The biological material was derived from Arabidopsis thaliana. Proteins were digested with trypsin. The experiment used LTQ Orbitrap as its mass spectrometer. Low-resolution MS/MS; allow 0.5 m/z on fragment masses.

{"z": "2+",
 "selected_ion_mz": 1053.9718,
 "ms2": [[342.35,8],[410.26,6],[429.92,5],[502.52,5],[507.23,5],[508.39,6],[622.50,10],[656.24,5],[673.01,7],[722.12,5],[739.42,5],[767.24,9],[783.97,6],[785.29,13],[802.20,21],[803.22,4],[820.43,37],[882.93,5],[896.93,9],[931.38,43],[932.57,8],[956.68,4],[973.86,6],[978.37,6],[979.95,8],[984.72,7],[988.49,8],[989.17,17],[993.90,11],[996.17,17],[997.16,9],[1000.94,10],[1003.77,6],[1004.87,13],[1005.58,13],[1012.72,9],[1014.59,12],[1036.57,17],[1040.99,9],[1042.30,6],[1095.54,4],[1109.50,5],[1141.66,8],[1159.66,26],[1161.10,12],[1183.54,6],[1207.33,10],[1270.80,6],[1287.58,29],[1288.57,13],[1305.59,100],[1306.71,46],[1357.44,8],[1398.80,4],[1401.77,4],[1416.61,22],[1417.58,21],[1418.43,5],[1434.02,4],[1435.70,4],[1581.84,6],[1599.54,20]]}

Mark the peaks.
y4 = 508.39; y5 +N = 622.50; y7 +PT = 820.43; y9 +FQ = 1095.54; y11 +PL = 1305.59; y13++ +VE = 767.24; b8 = 802.20; b11 +PLF = 1159.66; b12 +Q = 1287.58; b15 +PTN = 1599.54; y4-H3PO4 = 410.26; y8-NH3 = 931.38; y12-H2O = 1416.61; y13-H3PO4 = 1435.70; b7-NH3 = 656.24; b8-NH3 = 785.29; b11-H2O = 1141.66; b15-H2O = 1581.84; parent-H3PO4++ = 1004.87; b8 isotope = 803.22; y8-NH3 isotope = 932.57; b12 isotope = 1288.57; y11 isotope = 1306.71; y12-H2O isotope = 1417.58

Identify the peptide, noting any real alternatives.
1. GADSENVEPLFQPTNPS(ph)PK: 0.98

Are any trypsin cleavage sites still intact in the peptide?
No, none.

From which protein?
(thale cress) hypothetical protein (AT9943_LOCUS13182, A0A7G2EV83), residues 288 to 306; the same sequence is also encoded elsewhere (other genes: 3).

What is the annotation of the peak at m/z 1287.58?
The peak at m/z 1287.58 is the ion b12, which here means the first 12 residues (GADSENVEPLFQ), charge 1+.